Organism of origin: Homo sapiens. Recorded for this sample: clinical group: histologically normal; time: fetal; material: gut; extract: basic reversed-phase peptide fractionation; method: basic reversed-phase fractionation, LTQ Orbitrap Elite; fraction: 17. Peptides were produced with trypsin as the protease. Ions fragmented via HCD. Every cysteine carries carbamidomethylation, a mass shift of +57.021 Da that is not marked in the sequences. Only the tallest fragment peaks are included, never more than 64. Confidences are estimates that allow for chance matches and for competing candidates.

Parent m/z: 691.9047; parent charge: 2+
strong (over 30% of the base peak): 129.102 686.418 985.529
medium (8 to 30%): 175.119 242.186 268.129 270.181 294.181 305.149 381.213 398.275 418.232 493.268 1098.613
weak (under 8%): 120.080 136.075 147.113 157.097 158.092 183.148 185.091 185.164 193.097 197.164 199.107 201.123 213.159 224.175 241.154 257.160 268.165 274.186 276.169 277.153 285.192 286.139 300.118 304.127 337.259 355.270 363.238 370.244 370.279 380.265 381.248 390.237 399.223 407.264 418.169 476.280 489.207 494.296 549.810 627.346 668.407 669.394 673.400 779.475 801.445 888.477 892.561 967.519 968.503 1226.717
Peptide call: (+43.01)-IKLPSDPISTLR (99%)
Mods: carbamylation on the N-terminus | Molecular formula: C61H107N17O19 | Precursor error: +1.4 ppm | Source protein: Sucrase-isomaltase, intestinal (SI, P14410) | Taxon: Homo sapiens | Precursor neutral mass: 1381.795 Da | Residues whose order the peaks leave open: P7-I8, S9-L11
Fragment annotation: 129.102 = a1+, 157.097 = b1+, 158.092 = y1-NH3+, 175.119 = y1+, 185.091 = int(PS), 201.123 = int(IS), 242.186 = int(KL), 268.165 = b2-NH3+, 285.192 = b2+, 300.118 = int(PSD), 370.279 = a3+, 380.265 = b3-H2O+, 381.248 = b3-NH3+, 398.275 = b3+, 399.223 = int(PIST), 476.280 = y4+, 493.268 = y9++, 549.810 = y10++, 668.407 = y6-H2O+, 669.394 = y6-NH3+, 686.418 = y6+, 801.445 = y7+, 888.477 = y8+, 967.519 = y9-H2O+, 968.503 = y9-NH3+, 985.529 = y9+, 1098.613 = y10+, 1226.717 = y11+